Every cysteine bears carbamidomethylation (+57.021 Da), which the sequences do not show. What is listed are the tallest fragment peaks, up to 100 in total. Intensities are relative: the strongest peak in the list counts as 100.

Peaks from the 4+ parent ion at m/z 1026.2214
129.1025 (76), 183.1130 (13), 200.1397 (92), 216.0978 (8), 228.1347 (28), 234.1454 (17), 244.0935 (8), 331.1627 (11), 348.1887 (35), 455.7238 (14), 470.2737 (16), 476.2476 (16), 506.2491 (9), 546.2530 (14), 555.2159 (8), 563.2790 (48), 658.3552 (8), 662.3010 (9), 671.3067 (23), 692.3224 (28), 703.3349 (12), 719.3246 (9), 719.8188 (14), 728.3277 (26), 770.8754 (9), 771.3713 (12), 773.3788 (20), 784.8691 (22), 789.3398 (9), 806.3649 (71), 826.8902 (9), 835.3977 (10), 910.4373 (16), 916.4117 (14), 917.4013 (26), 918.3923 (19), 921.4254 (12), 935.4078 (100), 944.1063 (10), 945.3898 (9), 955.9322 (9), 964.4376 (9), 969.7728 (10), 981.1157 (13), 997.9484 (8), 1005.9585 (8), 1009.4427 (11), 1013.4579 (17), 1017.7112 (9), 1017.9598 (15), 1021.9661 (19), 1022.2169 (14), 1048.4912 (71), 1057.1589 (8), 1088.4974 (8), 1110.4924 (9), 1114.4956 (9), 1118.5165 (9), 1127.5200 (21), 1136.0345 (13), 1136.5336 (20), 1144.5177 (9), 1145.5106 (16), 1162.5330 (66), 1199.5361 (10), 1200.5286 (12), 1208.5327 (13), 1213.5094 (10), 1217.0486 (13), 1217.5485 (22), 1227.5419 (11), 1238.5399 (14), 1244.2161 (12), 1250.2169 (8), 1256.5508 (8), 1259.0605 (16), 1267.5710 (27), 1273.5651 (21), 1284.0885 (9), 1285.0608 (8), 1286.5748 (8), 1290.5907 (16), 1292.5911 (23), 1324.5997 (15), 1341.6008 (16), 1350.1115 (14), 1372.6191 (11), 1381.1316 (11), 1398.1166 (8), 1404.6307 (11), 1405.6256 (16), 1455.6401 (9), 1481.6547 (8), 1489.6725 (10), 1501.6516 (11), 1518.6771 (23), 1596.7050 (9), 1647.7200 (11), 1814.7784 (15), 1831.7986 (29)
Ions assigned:
ion	m/z
y2 +SK	234.15
y3 +N	348.19
y4 +Q	476.25
y5 +S	563.28
y6 +E	692.32
y7 +N	806.36
y8 +E	935.41
y9 +L	1048.49
y10 +N	1162.53
y11 +Q	1290.59
y12 +N	1404.63
y13 +N	1518.68
y14 +E	1647.72
y16 +PS	1831.80
y16 2+	916.41
y22 2+	1217.05
y23 2+ +T	1267.57
y25 2+ +NL	1381.13
y29 2+	1596.71
y30 3+ +H	1110.49
b2 +NL	228.13
b4 +KN	470.27
b6 +TS	658.36
b7 +N(+0.98)	773.38
b8 +H	910.44
b8 2+	455.72
b9 2+ +T	506.25
b12 +NSE	1341.60
b12 2+	671.31
b13 +N	1455.64
b13 2+	728.33
b14 2+ +L	784.87
b15 2+ +T	835.40
b18 2+ +GNS	964.44
b21 2+ +TKN	1136.03
b24 2+ +PSE	1292.59
y1-H2O	129.10
y3-NH3	331.16
y5-NH3	546.25
y7-NH3	789.34
y8-H2O	917.40
y10-H2O	1144.52
y10-NH3	1145.51
y11-NH3	1273.57
y13-NH3	1501.65
y16-NH3	1814.78
y22-NH3 2+	1208.53
y23-NH3 2+	1259.06
y25-NH3 2+	1372.62
b12-H2O 2+	662.30
b13-H2O 2+	719.32
b13-NH3 2+	719.82
b18-NH3 2+	955.93
b19-H2O 2+	1005.96
b21-NH3 2+	1127.52
b24-NH3 2+	1284.09
b26-NH3 2+	1398.12
a2	200.14
prec-NH3 4+	1021.97
int. NT	216.10
int. EN	244.09
y8-H2O isotope	918.39
prec-NH3 4+ isotope	1022.22
b21 2+ isotope	1136.53
y22 2+ isotope	1217.55
y12 isotope	1405.63
Peptide candidates:
1. NLKNTSN(+0.98)HTNSENLTGNSTKNPSENNQNLENESQNSK [fairly confident, 95%]
2. NLKN(+0.98)TSNHTNSENLTGNSTKNPSENNQNLENESQNSK [doubtful, 5%]
The site of the modification is ambiguous.
Modified residues: deamidation on N7 | Elemental formula: C161H261N55O71 | Calculated monoisotopic mass: 4100.8503 Da | Precursor error: +1.5 ppm | Matched intensity: 80% | Order not shown by the fragments: N1-L2, K3-N4, T5-S6, N10-E12, G16-S18, T19-N21, P22-S23, S36-K37

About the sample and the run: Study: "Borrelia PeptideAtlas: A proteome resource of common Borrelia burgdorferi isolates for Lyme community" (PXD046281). The sample derives from Borreliella burgdorferi. Conditions of this sample: run type: fraction series; strain: B31-5A4; extract: total proteome, high pH reversed-phase fractionation; fraction: fraction 8.